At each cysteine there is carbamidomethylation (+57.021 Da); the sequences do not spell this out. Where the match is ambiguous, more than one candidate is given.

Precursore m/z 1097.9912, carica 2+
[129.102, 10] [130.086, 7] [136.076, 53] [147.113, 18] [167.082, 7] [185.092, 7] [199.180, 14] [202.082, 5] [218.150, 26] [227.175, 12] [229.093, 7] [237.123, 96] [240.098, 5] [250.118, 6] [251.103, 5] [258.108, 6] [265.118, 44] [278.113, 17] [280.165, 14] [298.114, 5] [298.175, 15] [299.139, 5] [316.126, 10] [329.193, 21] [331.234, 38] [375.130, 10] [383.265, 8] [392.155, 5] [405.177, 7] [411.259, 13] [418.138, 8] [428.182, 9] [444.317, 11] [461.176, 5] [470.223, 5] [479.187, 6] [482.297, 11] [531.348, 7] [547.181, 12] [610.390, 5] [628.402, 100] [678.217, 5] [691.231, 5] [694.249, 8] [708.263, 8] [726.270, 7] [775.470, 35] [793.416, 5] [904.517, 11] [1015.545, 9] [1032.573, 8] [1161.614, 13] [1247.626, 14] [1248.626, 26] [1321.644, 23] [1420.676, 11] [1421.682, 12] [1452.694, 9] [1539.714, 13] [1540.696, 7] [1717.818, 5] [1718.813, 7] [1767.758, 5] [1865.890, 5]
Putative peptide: TYYNNSMCEQEFPSILAK
Confidence: high, 99%
Competing matches: none found
PTMs: only the fixed ones
Molecular formula: C96H143N23O32S2
Mass error: -1.5 ppm
Matched intensity: 81%
Cleavages seen: 15 of 17
Organism: Homo sapiens
Peak assignments: 129.10: y1-H2O, 130.09: y1-NH3, 136.08: immonium Y, 147.11: y1, 167.08: int(PS-H2O), 185.09: int(PS), 199.18: int(IL-CO), 202.08: int(NS), 218.15: y2, 227.18: int(IL), 229.09: int(NN), 237.12: a2, 240.10: int(EQ-H2O), 250.12: int(YN-CO), 258.11: int(EQ), 265.12: b2, 278.11: int(YN), 280.17: int(PSI-H2O), 298.11: int(NNS-H2O), 298.18: int(PSI), 316.13: int(NNS), 331.23: y3, 392.16: int(YNN), 405.18: int(QEF), 411.26: int(PSIL), 418.14: int(CEQ), 428.18: b3, 444.32: y4, 479.19: int(YNNS), 482.30: int(PSILA), 531.35: y5, 547.18: int(CEQE), 610.39: y6-H2O, 628.40: y6, 726.27: b6-NH3, 775.47: y7, 904.52: y8, 1015.55: y9-NH3, 1032.57: y9, 1161.61: y10, 1321.64: y11, 1452.69: y12, 1539.71: y13

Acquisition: The sample under study is from Homo sapiens. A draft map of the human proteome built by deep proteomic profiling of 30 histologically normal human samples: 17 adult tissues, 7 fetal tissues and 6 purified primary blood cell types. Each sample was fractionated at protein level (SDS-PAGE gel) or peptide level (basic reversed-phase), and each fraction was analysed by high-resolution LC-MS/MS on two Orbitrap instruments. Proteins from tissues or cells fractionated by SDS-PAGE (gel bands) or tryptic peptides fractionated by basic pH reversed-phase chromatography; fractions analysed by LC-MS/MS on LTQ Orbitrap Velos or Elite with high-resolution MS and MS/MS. Proteins were digested with trypsin. The technique used to fragment the peptides was HCD.